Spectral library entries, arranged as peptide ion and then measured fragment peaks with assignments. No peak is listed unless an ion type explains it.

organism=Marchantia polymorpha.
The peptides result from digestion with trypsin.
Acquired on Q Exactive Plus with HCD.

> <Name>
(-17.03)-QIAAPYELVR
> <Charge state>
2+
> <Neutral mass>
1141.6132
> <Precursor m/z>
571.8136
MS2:
• 136.075 (rel. 17) (immonium Y)
• 169.097 (rel. 11) (int. AP)
• 175.119 (rel. 77) (y1)
• 197.128 (rel. 47) (a2)
• 225.123 (rel. 34) (b2)
• 233.128 (rel. 83) (int. PY-CO)
• 261.123 (rel. 40) (int. PY)
• 268.165 (rel. 97) (a3)
• 274.187 (rel. 24) (y2)
• 296.160 (rel. 548) (b3)
• 339.203 (rel. 48) (a4)
• 367.197 (rel. 44) (b4)
• 387.271 (rel. 66) (y3)
• 388.718 (rel. 456) (y6^2)
• 390.165 (rel. 53) (int. PYE)
• 424.235 (rel. 25) (y7^2)
• 503.247 (rel. 28) (int. PYEL)
• 516.313 (rel. 98) (y4)
• 679.376 (rel. 130) (y5)
• 759.406 (rel. 23) (y6-NH3)
• 776.428 (rel. 1000) (y6)
• 847.462 (rel. 39) (y7)
• 918.507 (rel. 24) (y8)
Confidence in the match: confident, 99%

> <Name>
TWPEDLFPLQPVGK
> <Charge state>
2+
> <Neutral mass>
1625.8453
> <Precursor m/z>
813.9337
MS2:
• 101.071 (rel. 66) (immonium Q)
• 102.055 (rel. 35) (immonium E)
• 120.081 (rel. 160) (immonium F)
• 129.102 (rel. 114) (y1-H2O)
• 147.113 (rel. 69) (y1)
• 159.091 (rel. 67) (immonium W)
• 183.149 (rel. 33) (int. PL-CO)
• 199.107 (rel. 166) (int. PE-CO)
• 201.123 (rel. 84) (int. DL-CO)
• 204.134 (rel. 167) (y2)
• 211.143 (rel. 35) (int. PL)
• 227.102 (rel. 273) (int. PE)
• 229.117 (rel. 32) (int. DL)
• 242.149 (rel. 40) (int. LQ)
• 260.139 (rel. 603) (a2)
• 288.133 (rel. 383) (b2)
• 339.202 (rel. 120) (int. PLQ)
• 342.129 (rel. 482) (int. PED)
• 400.254 (rel. 626) (y4)
• 455.212 (rel. 253) (int. PEDL)
• 486.270 (rel. 43) (int. FPLQ)
• 511.288 (rel. 46) (y5-NH3)
• 528.310 (rel. 55) (y5)
• 535.324 (rel. 34) (int. PLQPV)
• 602.280 (rel. 234) (int. PEDLF)
• 661.362 (rel. 31) (y12-H2O^2)
• 670.365 (rel. 413) (y12^2)
• 724.331 (rel. 35) (b6-H2O)
• 738.449 (rel. 1000) (y7)
• 885.520 (rel. 319) (y8)
• 998.602 (rel. 78) (y9)
• 1113.630 (rel. 162) (y10)
• 1339.723 (rel. 412) (y12)
Confidence in the match: confident, 99%

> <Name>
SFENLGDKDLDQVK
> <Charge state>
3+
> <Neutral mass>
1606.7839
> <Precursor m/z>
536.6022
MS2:
• 101.072 (rel. 35) (immonium Q)
• 102.055 (rel. 42) (immonium E)
• 120.081 (rel. 272) (immonium F)
• 129.102 (rel. 190) (y1-H2O)
• 130.086 (rel. 86) (y1-NH3)
• 147.113 (rel. 166) (y1)
• 200.139 (rel. 52) (int. NL-CO)
• 207.113 (rel. 1000) (a2)
• 226.083 (rel. 44) (int. EN-H2O)
• 228.134 (rel. 25) (int. NL)
• 235.107 (rel. 132) (b2)
• 244.093 (rel. 112) (int. EN)
• 246.181 (rel. 50) (y2)
• 249.124 (rel. 35) (int. FE-CO)
• 277.117 (rel. 31) (int. FE)
• 356.231 (rel. 26) (y3-H2O)
• 357.214 (rel. 31) (y3-NH3)
• 374.241 (rel. 48) (y3)
• 509.264 (rel. 95) (y9^2)
• 565.806 (rel. 106) (y10^2)
• 602.348 (rel. 60) (y5)
• 614.310 (rel. 30) (y11-NH3^2)
• 622.827 (rel. 118) (y11^2)
• 678.343 (rel. 164) (y12-H2O^2)
• 687.348 (rel. 322) (y12^2)
• 717.376 (rel. 97) (y6)
• 760.881 (rel. 57) (y13^2)
• 845.472 (rel. 35) (y7)
• 960.494 (rel. 27) (y8)
• 1017.521 (rel. 110) (y9)
Confidence in the match: confident, 99%

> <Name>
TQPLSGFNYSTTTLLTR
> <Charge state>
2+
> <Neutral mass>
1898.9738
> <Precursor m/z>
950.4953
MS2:
• 120.080 (rel. 17) (immonium F)
• 175.118 (rel. 51) (y1)
• 183.149 (rel. 228) (int. PL-CO)
• 202.118 (rel. 36) (a2)
• 211.143 (rel. 168) (int. PL)
• 212.102 (rel. 33) (b2-H2O)
• 213.087 (rel. 17) (b2-NH3)
• 230.113 (rel. 438) (b2)
• 276.166 (rel. 64) (y2)
• 280.164 (rel. 36) (int. PLS-H2O)
• 298.175 (rel. 175) (int. PLS)
• 327.165 (rel. 46) (b3)
• 355.196 (rel. 39) (int. PLSG)
• 389.249 (rel. 79) (y3)
• 412.254 (rel. 23) (a4)
• 422.239 (rel. 15) (b4-H2O)
• 440.248 (rel. 39) (b4)
• 502.265 (rel. 44) (int. PLSGF)
• 502.335 (rel. 38) (y4)
• 509.270 (rel. 13) (b5-H2O)
• 527.283 (rel. 19) (b5)
• 603.381 (rel. 47) (y5)
• 616.306 (rel. 42) (int. PLSGFN)
• 704.429 (rel. 49) (y6)
• 713.357 (rel. 14) (b7-H2O)
• 730.872 (rel. 22) (y13^2)
• 731.373 (rel. 29) (b7)
• 787.413 (rel. 24) (y14^2)
• 805.476 (rel. 79) (y7)
• 826.933 (rel. 89) (y15-H2O^2)
• 827.432 (rel. 112) (y15-NH3^2)
• 835.938 (rel. 1000) (y15^2)
• 890.967 (rel. 26) (y16-H2O^2)
• 892.506 (rel. 260) (y8)
• 1055.569 (rel. 165) (y9)
• 1152.585 (rel. 14) (y10-NH3)
• 1169.611 (rel. 235) (y10)
• 1316.680 (rel. 91) (y11)
• 1373.701 (rel. 237) (y12)
• 1460.732 (rel. 374) (y13)
• 1573.816 (rel. 46) (y14)
• 1653.845 (rel. 14) (y15-NH3)
• 1670.872 (rel. 346) (y15)
Confidence in the match: confident, 99%